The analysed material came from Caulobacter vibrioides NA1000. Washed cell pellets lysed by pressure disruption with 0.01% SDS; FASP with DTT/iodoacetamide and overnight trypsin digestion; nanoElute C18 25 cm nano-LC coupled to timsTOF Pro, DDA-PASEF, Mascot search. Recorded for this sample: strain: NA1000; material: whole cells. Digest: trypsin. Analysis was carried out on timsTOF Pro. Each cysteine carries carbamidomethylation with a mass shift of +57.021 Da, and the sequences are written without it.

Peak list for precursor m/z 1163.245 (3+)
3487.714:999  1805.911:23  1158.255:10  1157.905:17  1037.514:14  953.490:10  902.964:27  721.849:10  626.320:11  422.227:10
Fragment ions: 1037.514 y9, 626.320 y11 2+, 902.964 y16 2+, 721.849 b13 2+, 3487.714 p
Likeliest peptide: SVVMDLNHTPAYNAAVPDLIDITPDEVAQHNK
Probability correct: 0.60